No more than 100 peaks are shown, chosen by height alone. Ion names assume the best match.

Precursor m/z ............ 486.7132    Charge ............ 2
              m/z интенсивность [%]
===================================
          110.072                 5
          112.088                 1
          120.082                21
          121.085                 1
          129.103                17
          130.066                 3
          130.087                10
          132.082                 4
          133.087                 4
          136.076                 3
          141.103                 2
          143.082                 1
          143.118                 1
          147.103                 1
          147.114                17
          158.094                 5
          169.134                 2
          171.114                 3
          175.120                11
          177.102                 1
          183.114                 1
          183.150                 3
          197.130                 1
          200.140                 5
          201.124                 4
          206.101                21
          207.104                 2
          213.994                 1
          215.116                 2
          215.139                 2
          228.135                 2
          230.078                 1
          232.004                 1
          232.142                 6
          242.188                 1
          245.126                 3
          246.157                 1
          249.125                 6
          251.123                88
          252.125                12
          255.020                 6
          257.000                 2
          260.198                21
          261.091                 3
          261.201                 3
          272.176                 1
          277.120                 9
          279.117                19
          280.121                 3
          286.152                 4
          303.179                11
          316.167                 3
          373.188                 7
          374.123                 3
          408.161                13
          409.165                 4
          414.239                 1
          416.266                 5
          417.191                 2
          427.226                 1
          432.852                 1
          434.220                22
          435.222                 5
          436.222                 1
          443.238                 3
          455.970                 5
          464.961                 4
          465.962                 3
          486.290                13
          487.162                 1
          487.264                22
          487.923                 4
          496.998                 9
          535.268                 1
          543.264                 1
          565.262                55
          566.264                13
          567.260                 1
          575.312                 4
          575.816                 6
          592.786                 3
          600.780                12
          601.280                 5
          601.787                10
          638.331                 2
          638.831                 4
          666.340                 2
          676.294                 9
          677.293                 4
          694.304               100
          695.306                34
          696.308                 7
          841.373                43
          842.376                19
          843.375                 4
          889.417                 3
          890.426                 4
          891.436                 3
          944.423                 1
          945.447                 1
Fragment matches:
| m/z | ion |
|---|---|
| 694.304 | y6 |
| 251.123 | a2 |
| 565.262 | y5 |
| 841.373 | y7 |
| 695.306 | y6 iso1 |
| 434.220 | y4 |
| 120.082 | imm. F |
| 279.117 | b2 |
| 842.376 | y7 iso1 |
| 408.161 | b3 |
| 566.264 | y5 iso1 |
| 252.125 | a2 iso1 |
| 175.120 | y1 |
| 303.179 | y3 |
| 676.294 | y6-H2O |
| 277.120 | FE internal |
| 696.308 | y6 iso2 |
| 232.142 | y2 |
| 249.125 | FE-CO internal |
| 158.094 | y1-NH3 |
| 435.222 | y4 iso1 |
| 843.375 | y7 iso2 |
| 677.293 | y6-H2O iso1 |
| 286.152 | y3-NH3 |
| 409.165 | b3 iso1 |
| 261.091 | EM internal |
| 280.121 | b2 iso1 |
| 215.116 | y2-NH3 |
| 417.191 | y4-NH3 |
| 436.222 | y4 iso2 |
| 112.088 | imm. R-NH3 |
| 121.085 | imm. F iso1 |
Sequences that fit: {"MFEMMAGR": "99%"}
Molecular formula: C40H65N11O11S3
Mass error: +9.4 ppm
Bonds covered: 7 of 7
Neutral mass: 971.412 Da
Order taken from the database: none

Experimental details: Derived from Homo sapiens. For these spectra the fragmentation method was HCD.